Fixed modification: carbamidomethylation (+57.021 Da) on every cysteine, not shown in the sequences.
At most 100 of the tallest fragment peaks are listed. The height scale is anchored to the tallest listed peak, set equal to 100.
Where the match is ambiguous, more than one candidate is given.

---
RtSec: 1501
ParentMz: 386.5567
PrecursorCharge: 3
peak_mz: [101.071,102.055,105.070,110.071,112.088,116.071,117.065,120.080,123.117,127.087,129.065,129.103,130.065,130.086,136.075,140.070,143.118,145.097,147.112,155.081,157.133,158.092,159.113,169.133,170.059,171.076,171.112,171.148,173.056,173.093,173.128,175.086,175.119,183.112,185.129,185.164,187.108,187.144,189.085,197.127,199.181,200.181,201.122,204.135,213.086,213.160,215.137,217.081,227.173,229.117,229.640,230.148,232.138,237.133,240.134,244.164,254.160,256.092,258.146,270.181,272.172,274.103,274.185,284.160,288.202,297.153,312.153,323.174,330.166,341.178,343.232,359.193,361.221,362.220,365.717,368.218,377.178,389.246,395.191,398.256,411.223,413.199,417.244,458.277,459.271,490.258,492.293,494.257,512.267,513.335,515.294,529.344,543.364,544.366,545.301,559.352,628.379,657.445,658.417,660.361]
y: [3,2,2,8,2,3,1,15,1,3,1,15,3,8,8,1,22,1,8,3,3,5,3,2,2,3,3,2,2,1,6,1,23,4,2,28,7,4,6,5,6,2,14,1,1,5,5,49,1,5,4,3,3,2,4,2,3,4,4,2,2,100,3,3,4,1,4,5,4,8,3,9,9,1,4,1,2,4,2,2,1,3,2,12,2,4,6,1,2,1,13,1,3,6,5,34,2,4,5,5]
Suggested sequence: VETVTLGPSVR
Assignment confidence: high, 99%
Molecular formula: C50H88N14O17
Monoisotopic mass: 1156.6452 Da
Matched intensity: 17%
Cleavages seen: 8 of 10
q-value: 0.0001
From protein: Small ribosomal subunit protein uS11y (RPS14B, Q9CAX6)
Location: 11-21
Residues the ladder does not order: V1-E2, V4-T5
Peak assignments: y1 = 175.12 | a2 = 201.12 | y5 = 515.29 | y4 = 458.28 | y3 = 361.22 | b2 = 229.12 | y1-NH3 = 158.09 | y4²⁺ = 229.64 | b3-H2O = 312.15 | b3 = 330.17 | y5²⁺ = 258.15 | y2 = 274.19 | b5-H2O = 512.27 | imm E = 102.06 | imm R-NH3 = 112.09 | y6 = 628.38 | b4-H2O = 411.22

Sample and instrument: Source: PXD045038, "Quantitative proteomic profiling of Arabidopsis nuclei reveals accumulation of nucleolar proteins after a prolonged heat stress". Sample organism: Arabidopsis thaliana. Experimental condition: strain: Col-0; material: seedling nuclei; time: 15-day-old seedlings; medium: MS medium with 1% sucrose; extract: nuclear protein extract. The protease used was trypsin. These spectra were measured on Q Exactive Plus.